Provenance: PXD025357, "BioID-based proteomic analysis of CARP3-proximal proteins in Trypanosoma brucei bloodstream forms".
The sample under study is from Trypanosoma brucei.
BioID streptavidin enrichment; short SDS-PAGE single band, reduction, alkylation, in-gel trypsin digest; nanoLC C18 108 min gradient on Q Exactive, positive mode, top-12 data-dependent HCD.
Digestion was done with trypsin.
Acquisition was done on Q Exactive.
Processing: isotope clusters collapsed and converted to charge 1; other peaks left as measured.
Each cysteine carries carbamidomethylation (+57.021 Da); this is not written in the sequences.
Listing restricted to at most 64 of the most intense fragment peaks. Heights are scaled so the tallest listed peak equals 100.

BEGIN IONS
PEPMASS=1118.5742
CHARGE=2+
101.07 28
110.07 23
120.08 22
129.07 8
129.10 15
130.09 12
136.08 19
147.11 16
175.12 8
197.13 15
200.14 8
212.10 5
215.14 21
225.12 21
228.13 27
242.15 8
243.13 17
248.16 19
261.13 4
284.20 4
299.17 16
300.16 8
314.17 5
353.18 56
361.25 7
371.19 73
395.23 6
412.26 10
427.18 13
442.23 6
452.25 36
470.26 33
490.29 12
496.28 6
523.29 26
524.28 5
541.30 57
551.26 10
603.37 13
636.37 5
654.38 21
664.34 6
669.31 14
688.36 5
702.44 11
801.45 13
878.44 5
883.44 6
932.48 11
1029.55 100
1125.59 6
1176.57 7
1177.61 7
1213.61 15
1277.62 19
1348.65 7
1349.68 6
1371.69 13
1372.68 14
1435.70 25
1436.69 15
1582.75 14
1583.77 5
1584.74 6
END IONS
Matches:
* EIQVALFSATM(+15.99)PDDVLELTK (0.99)
Mass error: -0.3 ppm
Explained intensity: 77%
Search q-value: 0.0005
Observed mass: 2235.134 Da
Order not fixed by the main ion series: E1-I2, P12-D14
Interpreted peaks: y1 at 147.11, y2 at 248.16, y3 at 361.25, y4 at 490.29, y5 at 603.37, y6 at 702.44, y9 at 1029.55, y10 at 1176.57, y11 at 1277.62, y12 at 1348.65, y13 at 1435.70, y14 at 1582.75, b2 at 243.13, b3 at 371.19, b4 at 470.26, b5 at 541.30, b6 at 654.38, b7 at 801.45, y1-H2O at 129.10, y1-NH3 at 130.09, b2-H2O at 225.12, b3-H2O at 353.18, b4-H2O at 452.25, b5-H2O at 523.29, b5-NH3 at 524.28, b6-H2O at 636.37, a2 at 215.14, int(QV-CO) at 200.14, int(QV) at 228.13, int(IQ) at 242.15, int(VAL) at 284.20, int(QVA) at 299.17, int(IQVA) at 412.26, int(PDDV) at 427.18, int(PDDVLE) at 669.31, immonium Q at 101.07, immonium F at 120.08